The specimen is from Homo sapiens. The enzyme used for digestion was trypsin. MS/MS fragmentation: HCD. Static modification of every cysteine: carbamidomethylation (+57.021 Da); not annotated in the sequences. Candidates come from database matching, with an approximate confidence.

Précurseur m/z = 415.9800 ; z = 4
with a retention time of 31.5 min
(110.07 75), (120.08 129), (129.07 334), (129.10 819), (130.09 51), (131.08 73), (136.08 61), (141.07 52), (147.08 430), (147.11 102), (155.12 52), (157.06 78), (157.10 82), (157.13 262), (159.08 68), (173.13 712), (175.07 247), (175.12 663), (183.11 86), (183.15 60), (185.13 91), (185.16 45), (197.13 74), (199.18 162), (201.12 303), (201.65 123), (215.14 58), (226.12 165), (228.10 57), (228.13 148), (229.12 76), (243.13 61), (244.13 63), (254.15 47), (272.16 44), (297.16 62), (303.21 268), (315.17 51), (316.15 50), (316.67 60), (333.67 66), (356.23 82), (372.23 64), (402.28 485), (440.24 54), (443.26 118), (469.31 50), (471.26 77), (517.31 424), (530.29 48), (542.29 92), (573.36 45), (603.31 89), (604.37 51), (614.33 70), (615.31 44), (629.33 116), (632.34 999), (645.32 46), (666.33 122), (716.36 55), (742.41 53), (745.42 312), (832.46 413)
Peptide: SSADKGVALSLDDVKR
Certainty: good, 90%
Modifications: none | Formula: C69H121N21O26 | Intensity explained: 76% | Cleavages seen: 10 of 15 | Source protein: Acid-sensing ion channel 1 (ASIC1, P78348) | Measured neutral mass: 1659.891 Da
Peak annotations: 175.12 = y(1), 303.21 = y(2), 402.28 = y(3), 201.65 = y(3) 2+, 517.31 = y(4), 632.34 = y(5), 316.67 = y(5) 2+, 745.42 = y(6), 832.46 = y(7), 175.07 = b(2), 645.32 = b(7), 716.36 = b(8), 614.33 = y(5)-H2O, 615.31 = y(5)-NH3, 157.06 = b(2)-H2O, 228.10 = b(3)-H2O, 147.08 = a(2), 129.10 = int. GV-CO, 131.08 = int. SA-CO, 141.07 = int. SA-H2O, 157.10 = int. GV, 157.13 = int. AL-CO, 159.08 = int. SA, 173.13 = int. LS-CO, 183.11 = int. LS-H2O, 185.13 = int. AL, 201.12 = int. LS, 228.13 = int. GVA, 229.12 = int. LD, 244.13 = int. DK, 254.15 = int. ALS-H2O, 272.16 = int. ALS, 315.17 = int. ADK, 316.15 = int. SLD, 356.23 = int. KGVA